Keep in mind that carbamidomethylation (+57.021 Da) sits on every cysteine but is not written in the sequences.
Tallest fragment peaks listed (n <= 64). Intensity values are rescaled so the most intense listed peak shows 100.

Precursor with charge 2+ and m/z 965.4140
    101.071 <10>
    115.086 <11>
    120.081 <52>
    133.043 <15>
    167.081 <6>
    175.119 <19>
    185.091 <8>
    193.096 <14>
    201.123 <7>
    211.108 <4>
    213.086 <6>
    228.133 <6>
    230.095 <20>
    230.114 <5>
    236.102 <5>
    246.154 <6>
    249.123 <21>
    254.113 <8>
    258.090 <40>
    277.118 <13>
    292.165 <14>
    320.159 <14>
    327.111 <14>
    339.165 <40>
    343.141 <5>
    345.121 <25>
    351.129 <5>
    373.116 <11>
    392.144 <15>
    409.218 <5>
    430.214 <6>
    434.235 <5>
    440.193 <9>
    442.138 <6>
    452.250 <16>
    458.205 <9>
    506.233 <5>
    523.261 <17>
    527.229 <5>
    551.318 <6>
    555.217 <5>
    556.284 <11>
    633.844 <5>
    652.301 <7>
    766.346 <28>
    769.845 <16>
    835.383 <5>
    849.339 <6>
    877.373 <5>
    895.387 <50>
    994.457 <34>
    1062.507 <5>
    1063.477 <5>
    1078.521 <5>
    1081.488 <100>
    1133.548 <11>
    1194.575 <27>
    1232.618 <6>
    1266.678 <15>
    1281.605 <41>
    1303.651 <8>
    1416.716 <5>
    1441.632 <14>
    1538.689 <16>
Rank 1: FEDPCSLSVENENYAR [99%]
Mods: only the fixed ones | Chemical formula: C81H120N22O31S | Explained intensity: 70% | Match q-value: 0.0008 | From protein: Mucin-5B (MUC5B, Q9HC84) | Species: Homo sapiens | Precursor neutral mass: 1928.813 Da
Peak identities: 1081.488 is y9, 120.081 is imm(F), 895.387 is y7, 1281.605 is y11, 258.090 is PC internal, 994.457 is y8, 766.346 is y6, 1194.575 is y10, 345.121 is PCS internal, 249.123 is a2, 230.095 is PC-CO internal, 175.119 is y1, 523.261 is y4, 1538.689 is y13, 769.845 is y13 2+, 392.144 is b3, 133.043 is imm(C(cam)), 1441.632 is y12, 327.111 is PCS-H2O internal, 277.118 is b2, 373.116 is DPC internal, 458.205 is PCSL internal, 185.091 is DP-CO internal, 652.301 is y5, 201.123 is SL internal, 246.154 is y2, 849.339 is b7, 213.086 is DP internal, 506.233 is y4-NH3, 877.373 is y7-H2O, 409.218 is y3, 1063.477 is y9-H2O

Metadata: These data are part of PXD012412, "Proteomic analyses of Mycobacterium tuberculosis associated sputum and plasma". The study covers Mycobacterium tuberculosis and Homo sapiens. Recorded for this sample: extract: FASP tryptic digest. Enzymatic digestion was performed using trypsin. Spectra were acquired by HCD fragmentation; the instrument was Q Exactive.